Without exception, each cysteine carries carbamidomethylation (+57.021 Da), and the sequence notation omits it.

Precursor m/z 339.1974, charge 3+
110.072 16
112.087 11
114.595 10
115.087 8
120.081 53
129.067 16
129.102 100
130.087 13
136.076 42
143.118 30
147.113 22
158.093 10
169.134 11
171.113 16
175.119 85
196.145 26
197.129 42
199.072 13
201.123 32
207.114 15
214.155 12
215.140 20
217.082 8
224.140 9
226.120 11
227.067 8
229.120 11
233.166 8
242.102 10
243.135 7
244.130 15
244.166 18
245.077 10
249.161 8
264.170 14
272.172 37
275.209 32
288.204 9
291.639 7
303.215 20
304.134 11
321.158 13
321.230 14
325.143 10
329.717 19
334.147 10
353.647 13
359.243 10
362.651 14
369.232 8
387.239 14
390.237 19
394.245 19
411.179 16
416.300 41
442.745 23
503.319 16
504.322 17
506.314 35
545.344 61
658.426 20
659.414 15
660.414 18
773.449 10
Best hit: LEDLELKR
Probability correct: 99%
PTMs: none; Calculated monoisotopic mass: 1014.5710 Da; Precursor error: -0.6 ppm; Matched intensity: 26%
Identified fragments:
110.072 16 unknown
112.087 11 immonium R-17
114.595 10 unknown
115.087 8 unknown
120.081 53 unknown
129.067 16 unknown
129.102 100 unknown
130.087 13 unknown
136.076 42 unknown
143.118 30 unknown
147.113 22 unknown
158.093 10 y1-17
169.134 11 unknown
171.113 16 unknown
175.119 85 y1
196.145 26 unknown
197.129 42 unknown
199.072 13 unknown
201.123 32 unknown
207.114 15 unknown
214.155 12 unknown
215.140 20 a2
217.082 8 unknown
224.140 9 unknown
226.120 11 unknown
227.067 8 unknown
229.120 11 unknown
233.166 8 unknown
242.102 10 unknown
243.135 7 b2
244.130 15 unknown
244.166 18 unknown
245.077 10 unknown
249.161 8 unknown
264.170 14 y4-18^2
272.172 37 unknown
275.209 32 unknown
288.204 9 unknown
291.639 7 unknown
303.215 20 y2
304.134 11 unknown
321.158 13 unknown
321.230 14 unknown
325.143 10 unknown
329.717 19 y5^2
334.147 10 unknown
353.647 13 unknown
359.243 10 unknown
362.651 14 unknown
369.232 8 unknown
387.239 14 unknown
390.237 19 unknown
394.245 19 unknown
411.179 16 unknown
416.300 41 y3
442.745 23 y7-18^2
503.319 16 unknown
504.322 17 unknown
506.314 35 unknown
545.344 61 y4
658.426 20 y5
659.414 15 unknown
660.414 18 unknown
773.449 10 y6

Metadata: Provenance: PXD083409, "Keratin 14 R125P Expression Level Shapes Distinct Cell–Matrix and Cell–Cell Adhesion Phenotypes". The sample comes from Homo sapiens. Recorded for this sample: material: integrin adhesion complexes from keratinocytes; time: 72 h culture; extract: DTBP-crosslinked integrin adhesion complex isolation, in-gel trypsin digestion. Proteins were cut into peptides with trypsin. The spectra were recorded on Q Exactive HF.